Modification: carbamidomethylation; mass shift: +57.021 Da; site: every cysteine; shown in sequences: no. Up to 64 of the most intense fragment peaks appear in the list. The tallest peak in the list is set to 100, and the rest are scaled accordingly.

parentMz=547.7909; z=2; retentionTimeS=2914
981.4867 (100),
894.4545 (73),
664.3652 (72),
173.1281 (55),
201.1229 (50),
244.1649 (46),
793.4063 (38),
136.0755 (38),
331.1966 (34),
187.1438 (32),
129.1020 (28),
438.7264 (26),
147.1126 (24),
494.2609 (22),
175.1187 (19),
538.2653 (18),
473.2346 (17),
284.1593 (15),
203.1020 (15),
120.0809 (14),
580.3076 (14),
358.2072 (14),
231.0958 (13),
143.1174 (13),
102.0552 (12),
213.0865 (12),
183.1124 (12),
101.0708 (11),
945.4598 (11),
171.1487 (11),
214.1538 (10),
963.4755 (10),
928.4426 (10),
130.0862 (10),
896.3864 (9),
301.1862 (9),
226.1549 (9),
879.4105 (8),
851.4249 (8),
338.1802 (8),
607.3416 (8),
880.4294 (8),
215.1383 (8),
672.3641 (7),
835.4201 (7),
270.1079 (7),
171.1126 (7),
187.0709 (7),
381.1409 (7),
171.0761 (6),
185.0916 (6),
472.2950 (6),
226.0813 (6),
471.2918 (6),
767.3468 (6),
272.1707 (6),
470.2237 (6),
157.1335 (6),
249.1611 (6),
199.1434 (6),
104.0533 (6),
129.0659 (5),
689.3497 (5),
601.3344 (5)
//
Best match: ISTEGLYSPK, confident
PTMs: none
Calculated mass: 1093.5655 Da
Bonds covered: 9 of 9
Observed mass: 1093.567 Da
Fragment matches:
immonium E: 102.0552
y1-H2O: 129.1020
y1-NH3: 130.0862
immonium Y: 136.0755
internal-GL-CO: 143.1174
y1: 147.1126
internal-GL: 171.1126
a2: 173.1281
b2-H2O: 183.1124
internal-SP: 185.0916
internal-EG: 187.0709
b2: 201.1229
internal-TE-CO: 203.1020
internal-TE-H2O: 213.0865
y2-H2O: 226.1549
internal-TE: 231.0958
y2: 244.1649
b3-H2O: 284.1593
y3: 331.1966
y8-H2O^2+: 438.7264
b5-H2O: 470.2237
y4: 494.2609
y5: 607.3416
y6: 664.3652
y7: 793.4063
y8: 894.4545
y9-H2O: 963.4755
y9: 981.4867

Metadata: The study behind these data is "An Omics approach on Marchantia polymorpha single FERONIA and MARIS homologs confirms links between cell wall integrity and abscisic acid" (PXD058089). The sample was taken from Marchantia polymorpha. Conditions of this sample: run type: fraction series; material: thallus with rhizoids; pooled conditions: Tak-1, Tak-2, Mpfer-1, Mpmri-1; extract: strong cation exchange fractionation; fraction: SCX fraction 5. Cleaved with trypsin. The spectra come from Q Exactive Plus, and fragmentation was by HCD.